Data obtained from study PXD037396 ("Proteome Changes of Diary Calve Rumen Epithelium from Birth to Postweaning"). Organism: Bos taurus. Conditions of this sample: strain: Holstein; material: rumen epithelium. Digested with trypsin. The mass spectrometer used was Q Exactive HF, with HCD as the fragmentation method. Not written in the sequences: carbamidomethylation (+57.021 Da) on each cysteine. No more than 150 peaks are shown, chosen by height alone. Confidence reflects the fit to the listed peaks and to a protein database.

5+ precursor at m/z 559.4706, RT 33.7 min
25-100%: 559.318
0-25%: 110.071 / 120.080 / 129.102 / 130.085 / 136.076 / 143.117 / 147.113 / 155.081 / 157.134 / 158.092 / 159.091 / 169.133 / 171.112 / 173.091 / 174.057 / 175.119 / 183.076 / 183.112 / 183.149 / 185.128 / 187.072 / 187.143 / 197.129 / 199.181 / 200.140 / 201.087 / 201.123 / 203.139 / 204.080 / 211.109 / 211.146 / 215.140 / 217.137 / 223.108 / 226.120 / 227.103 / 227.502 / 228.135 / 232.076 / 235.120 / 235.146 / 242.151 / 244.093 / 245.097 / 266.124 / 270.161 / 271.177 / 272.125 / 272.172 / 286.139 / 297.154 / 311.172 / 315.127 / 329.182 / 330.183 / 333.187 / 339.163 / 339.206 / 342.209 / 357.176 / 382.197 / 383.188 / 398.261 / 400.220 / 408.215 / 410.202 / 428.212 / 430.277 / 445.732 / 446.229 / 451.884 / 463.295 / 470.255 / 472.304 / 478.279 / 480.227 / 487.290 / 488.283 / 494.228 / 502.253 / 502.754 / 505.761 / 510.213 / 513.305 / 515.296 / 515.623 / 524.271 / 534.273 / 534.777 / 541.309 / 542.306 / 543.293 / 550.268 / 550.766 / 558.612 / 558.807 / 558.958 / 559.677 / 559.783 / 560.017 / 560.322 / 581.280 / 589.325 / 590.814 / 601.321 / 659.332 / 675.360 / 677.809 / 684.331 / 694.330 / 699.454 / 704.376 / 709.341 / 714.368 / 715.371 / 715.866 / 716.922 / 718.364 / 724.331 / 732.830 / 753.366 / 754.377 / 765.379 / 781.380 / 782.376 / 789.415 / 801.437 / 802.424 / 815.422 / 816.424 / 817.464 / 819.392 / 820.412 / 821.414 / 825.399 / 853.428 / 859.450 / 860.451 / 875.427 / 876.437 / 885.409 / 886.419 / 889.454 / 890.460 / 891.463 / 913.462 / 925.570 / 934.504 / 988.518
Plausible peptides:
#1 QVEATVHKGDECQMLGPAQPFHWK | good
Molecular formula: C123H185N35O36S2; Calculated monoisotopic mass: 2792.3163 Da; Precursor mass error: +0.1 ppm; Share of listed intensity explained: 11%; Backbone bonds with an ion: 13 of 23; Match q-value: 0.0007; Protein: Plectin (PLEC, A0A3Q1MRS3); Precursor neutral mass: 2792.317 Da
Ion assignments: y(1) at 147.113, y(2) at 333.187, y(3) at 470.255, y(5) at 714.368, y(7) at 913.462, y(8)(2+) at 505.761, y(9)(2+) at 534.273, y(10)(2+) at 590.814, b(2) at 228.135, b(3) at 357.176, b(4) at 428.212, b(7) at 765.379, b(12)(2+) at 677.809, y(1)-H2O at 129.102, y(1)-NH3 at 130.085, y(6)-NH3 at 825.399, b(2)-NH3 at 211.109, b(3)-H2O at 339.163, b(4)-H2O at 410.202, b(13)-H2O(2+) at 732.830, a(2) at 200.140, a(3) at 329.182, a(4) at 400.220, GPA internal at 226.120, PAQ internal at 297.154, immonium H at 110.071, immonium F at 120.080, immonium W at 159.091, a(3) isotope at 330.183, y(9)(2+) isotope at 534.777, y(5) isotope at 715.371